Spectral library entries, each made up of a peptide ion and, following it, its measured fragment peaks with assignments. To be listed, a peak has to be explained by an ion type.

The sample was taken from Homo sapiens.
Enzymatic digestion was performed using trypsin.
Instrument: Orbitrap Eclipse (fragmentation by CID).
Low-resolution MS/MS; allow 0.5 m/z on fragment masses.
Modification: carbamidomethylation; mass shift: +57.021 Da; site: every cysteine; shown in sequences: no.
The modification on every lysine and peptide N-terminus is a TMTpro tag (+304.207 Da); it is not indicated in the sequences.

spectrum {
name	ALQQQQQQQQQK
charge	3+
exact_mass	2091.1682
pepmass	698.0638
peak_mz  RA  annotation
451.35  90  y1
546.40  38  y6^2+
565.26  32  b7^2+
579.37  76  y2
617.39  23  b3
629.31  44  b8^2+
707.41  25  y3
745.42  23  b4
757.51  100  b10^2+
821.58  89  b11^2+
835.56  29  y4
873.53  39  b5
963.63  19  y5
1001.55  43  b6
1129.62  33  b7
1257.66  25  b8
}
Confidence: firm, 99%

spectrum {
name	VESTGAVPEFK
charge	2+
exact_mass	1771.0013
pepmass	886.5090
peak_mz  RA  annotation
404.26  11  b1
451.34  7  y1
533.31  9  b2
598.39  13  y2
721.43  9  b4
778.48  6  b5
824.51  100  y4
825.51  19  y4 13C
849.50  30  b6
850.60  9  b6 13C
923.62  10  y5
948.54  80  b7
949.55  16  b7 13C
1051.61  8  y7
1174.62  7  b9
1239.71  9  y9
1240.72  5  y9 13C
1368.72  24  y10
1369.75  5  y10 13C
}
Confidence: firm, 99%

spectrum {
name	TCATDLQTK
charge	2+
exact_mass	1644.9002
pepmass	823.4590
peak_mz  RA  annotation
451.31  37  y1
552.42  46  y2
553.58  22  y2 13C
680.44  24  y3
793.52  100  y4
794.51  51  y4 13C
814.76  48  parent-H2O^2+
853.41  98  b5
854.45  46  b5 13C
908.55  21  y5
966.58  27  b6
967.53  21  b6 13C
1094.51  37  b7
1095.57  27  b7 13C
1240.67  23  y8
}
Confidence: firm, 99%